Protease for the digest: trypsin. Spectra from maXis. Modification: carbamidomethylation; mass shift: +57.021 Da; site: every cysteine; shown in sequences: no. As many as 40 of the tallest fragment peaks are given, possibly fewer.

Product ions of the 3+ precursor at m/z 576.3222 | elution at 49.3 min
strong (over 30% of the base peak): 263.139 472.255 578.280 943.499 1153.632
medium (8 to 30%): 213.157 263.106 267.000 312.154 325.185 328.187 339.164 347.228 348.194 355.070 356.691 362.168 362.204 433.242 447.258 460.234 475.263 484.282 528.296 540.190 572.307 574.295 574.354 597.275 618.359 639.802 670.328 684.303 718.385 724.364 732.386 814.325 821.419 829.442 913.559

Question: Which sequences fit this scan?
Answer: LVDFVPLPQAYHSIK
Confidence: confident
Competing matches: none in contention

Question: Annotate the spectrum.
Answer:
y_3 347.23
y_4 484.28
y_6 718.39
y_8 943.50
y_8++ 472.26
y_10 1153.63
b_2 213.16
b_3 328.19
b_4 475.26
a_4 447.26
int. VDF 362.17
int. PQAYH 597.28
int. PQAYHS 684.30

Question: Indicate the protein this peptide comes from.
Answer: AT3G11560 protein (At3g11560, Q8H0W4), residues 301 to 315; number of other genes with the same peptide: 4.

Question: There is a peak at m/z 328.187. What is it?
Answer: The ion b_3 accounts for m/z 328.187: the first 3 residues (LVD), charge 1+.

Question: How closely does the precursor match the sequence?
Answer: Taking 576.3224 as the calculated m/z, the error equals -0.4 ppm.

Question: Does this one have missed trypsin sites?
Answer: No.